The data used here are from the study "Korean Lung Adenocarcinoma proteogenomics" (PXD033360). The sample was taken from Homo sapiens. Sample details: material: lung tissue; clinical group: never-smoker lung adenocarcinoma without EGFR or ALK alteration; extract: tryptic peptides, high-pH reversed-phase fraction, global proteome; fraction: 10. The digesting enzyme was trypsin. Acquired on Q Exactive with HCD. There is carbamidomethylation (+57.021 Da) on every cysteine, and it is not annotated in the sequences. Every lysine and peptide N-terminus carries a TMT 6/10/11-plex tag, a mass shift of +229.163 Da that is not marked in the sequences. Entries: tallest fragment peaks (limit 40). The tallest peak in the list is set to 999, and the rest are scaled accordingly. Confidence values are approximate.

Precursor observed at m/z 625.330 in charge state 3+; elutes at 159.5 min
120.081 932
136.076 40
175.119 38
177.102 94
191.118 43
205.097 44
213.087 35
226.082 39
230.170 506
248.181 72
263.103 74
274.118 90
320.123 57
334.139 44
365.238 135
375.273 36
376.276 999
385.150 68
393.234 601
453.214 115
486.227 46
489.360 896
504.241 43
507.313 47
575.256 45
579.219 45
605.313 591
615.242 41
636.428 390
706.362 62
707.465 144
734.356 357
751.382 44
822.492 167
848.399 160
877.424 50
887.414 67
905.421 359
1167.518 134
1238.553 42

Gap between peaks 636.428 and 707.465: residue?
Observed difference: 71.037. Matching residue: alanine (A). Residue mass: 71.037.

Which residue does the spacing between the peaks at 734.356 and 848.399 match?
With a residue mass of 114.043, asparagine (N) matches the gap of 114.043.

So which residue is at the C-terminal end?
K (lysine).

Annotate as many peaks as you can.
- y1, 376.276
- y2, 489.360
- y3, 636.428
- y4, 707.465
- y5, 822.492
- b1, 393.234
- b3, 605.313
- b4, 734.356
- b5, 848.399
- b6, 905.421
- b8, 1167.518
- b9, 1238.553
- b6-H2O, 887.414
- a1, 365.238
- a4, 706.362
- a6, 877.424
- internal GF-CO, 177.102
- internal GF, 205.097
- internal PD, 213.087
- internal FD, 263.103
- internal GFD, 320.123
- internal FDA, 334.139
- imm. F, 120.081
- imm. Y, 136.076
- intact tag, 230.170

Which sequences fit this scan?
YPDENGFDAFLK
How sure: 0.99